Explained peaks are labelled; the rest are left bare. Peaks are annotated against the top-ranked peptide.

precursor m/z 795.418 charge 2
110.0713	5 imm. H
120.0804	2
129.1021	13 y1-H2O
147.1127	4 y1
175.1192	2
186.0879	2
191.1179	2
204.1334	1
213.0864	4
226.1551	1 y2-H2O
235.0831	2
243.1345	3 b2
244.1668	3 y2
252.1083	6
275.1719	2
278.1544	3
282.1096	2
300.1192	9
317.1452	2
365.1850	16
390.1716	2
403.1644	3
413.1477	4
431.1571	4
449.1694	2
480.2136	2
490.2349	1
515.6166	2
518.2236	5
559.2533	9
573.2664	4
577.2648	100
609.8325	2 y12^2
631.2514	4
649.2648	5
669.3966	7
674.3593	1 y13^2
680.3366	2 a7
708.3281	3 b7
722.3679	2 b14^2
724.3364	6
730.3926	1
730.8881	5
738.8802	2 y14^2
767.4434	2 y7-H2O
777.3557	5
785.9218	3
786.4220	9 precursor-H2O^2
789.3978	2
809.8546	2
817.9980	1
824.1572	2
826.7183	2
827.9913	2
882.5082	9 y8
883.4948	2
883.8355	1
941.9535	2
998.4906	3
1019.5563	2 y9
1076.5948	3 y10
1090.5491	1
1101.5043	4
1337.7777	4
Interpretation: IEEAAGHPLNLNSPK (prob. 0.99)
Backbone bonds with an ion: 8 of 14 | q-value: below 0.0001 | From protein: DNA polymerase I (polA, B2UNN5) | Position in protein: 586-600

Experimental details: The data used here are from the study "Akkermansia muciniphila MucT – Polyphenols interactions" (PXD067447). The sample comes from Akkermansia muciniphila ATCC BAA-835. Digestion was done with trypsin. MS instrument: Orbitrap Exploris 480 | fragmentation: HCD.